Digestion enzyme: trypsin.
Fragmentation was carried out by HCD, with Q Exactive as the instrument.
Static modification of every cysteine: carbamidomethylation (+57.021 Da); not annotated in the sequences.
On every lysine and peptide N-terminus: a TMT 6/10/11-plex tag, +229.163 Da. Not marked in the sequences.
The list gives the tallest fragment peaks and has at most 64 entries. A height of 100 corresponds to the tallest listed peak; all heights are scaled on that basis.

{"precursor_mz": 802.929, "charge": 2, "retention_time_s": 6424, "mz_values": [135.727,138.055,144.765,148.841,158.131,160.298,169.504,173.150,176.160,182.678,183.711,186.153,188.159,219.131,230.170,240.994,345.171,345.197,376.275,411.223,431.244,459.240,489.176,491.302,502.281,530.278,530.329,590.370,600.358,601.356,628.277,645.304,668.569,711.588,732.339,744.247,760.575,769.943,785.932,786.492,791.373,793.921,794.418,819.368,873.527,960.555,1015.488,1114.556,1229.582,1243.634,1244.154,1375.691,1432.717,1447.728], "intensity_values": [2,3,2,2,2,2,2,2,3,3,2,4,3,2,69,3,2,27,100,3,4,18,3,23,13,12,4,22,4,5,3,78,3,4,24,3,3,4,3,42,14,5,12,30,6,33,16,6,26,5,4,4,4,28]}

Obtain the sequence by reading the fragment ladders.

The precursor at m/z 802.929 with charge 2+ has a neutral mass of 1603.843 Da.

y series, C-terminal residue first, counted from water plus a proton (19.018):
y1 376.275: +357.257 = K(+229.16)
y2 491.302: +115.027 = D
y3 590.370: +99.068 = V
y5 786.492: +196.122 = perhaps P + V (order unknown)
y6 873.527: +87.035 = S
y7 960.555: +87.028 = S
What is left from the last y ion to MH+: 644.30 = unidentified residues

The b-ion series, read from the N-terminus, with a start of 1.007 (one proton):
b1 345.197: +344.190 = D with the terminal +229.16
b2 459.240: +114.043 = N
b3 530.278: +71.038 = A
b4 645.304: +115.026 = D
b5 732.339: +87.035 = S
b6 819.368: +87.029 = S
b8 1015.488: +196.120 = perhaps P + V (order unknown)
b9 1114.556: +99.068 = V
b10 1229.582: +115.026 = D
(MH+ - H2O) less the final b ion: 357.26 = K(+229.16)

Result: DNADSS[196.120]VDK, incomplete where a mass is shown.

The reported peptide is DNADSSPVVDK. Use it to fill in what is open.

196.120 = PV (calculated 196.121)
Whole peptide: calculated 1603.846 Da, measured 1603.843.

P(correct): 99%
Peak annotations:
376.275: y1
491.302: y2
590.370: y3
786.492: y5
873.527: y6
960.555: y7
345.197: b1
459.240: b2
530.278: b3
645.304: b4
732.339: b5
819.368: b6
1015.488: b8
1114.556: b9
1229.582: b10
1243.634: y10-NH3
628.277: b4-NH3
431.244: a2
502.281: a3
791.373: a6
793.921: precursor-H2O++
794.418: precursor-NH3++
411.223: internal PVVD
230.170: whole tag